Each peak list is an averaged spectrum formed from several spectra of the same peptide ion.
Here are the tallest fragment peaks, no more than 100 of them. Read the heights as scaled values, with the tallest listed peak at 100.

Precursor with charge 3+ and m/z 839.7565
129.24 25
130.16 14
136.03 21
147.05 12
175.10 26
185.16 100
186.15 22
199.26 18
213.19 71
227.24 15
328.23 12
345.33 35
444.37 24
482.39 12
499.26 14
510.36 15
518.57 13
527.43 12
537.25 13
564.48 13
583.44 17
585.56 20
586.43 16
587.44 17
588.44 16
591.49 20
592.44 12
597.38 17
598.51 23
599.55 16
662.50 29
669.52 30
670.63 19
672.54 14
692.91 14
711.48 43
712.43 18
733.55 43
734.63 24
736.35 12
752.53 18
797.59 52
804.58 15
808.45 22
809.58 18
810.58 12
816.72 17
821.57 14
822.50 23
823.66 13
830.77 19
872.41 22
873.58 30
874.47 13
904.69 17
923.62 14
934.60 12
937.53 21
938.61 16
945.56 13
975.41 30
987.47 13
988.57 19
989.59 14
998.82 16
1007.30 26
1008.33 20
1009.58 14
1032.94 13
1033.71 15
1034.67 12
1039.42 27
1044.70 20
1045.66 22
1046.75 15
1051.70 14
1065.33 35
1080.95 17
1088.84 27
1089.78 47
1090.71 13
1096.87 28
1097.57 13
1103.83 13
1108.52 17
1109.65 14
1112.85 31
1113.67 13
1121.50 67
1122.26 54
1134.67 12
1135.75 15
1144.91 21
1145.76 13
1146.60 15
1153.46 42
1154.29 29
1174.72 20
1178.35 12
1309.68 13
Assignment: VLLDNRPPQTSSTGNGM(+15.99)AAM(+15.99)VGLR - 0.99
Formula: C103H177N33O36S2; Bonds covered: 15 of 23; Stretches of unproven order: V1-L2, D4-R6, P8-Q9, S11-T13, G16-M17, G22-L23
What each peak is: 185.16 -> a2 | 213.19 -> b2 | 711.48 -> b6 | 733.55 -> y7 | 1153.46 -> y22^2 | 345.33 -> y3 | 662.50 -> y6 | 1096.87 -> y21^2 | 175.10 -> y1 | 734.63 -> y7 M+1 | 444.37 -> y4 | 808.45 -> b7 | 937.53 -> y9 | 591.49 -> y5 | 712.43 -> b6 M+1 | 1108.52 -> y11 | 938.61 -> y9 M+1 | 1033.71 -> b9 | 1051.70 -> y10 | 1109.65 -> y11 M+1 | 1134.67 -> b10 | 1034.67 -> b9 M+1 | 328.23 -> y3-17

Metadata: Origin (species): Zea mays. Dissociation method: HCD. Low-resolution MS/MS; allow 0.5 m/z on fragment masses.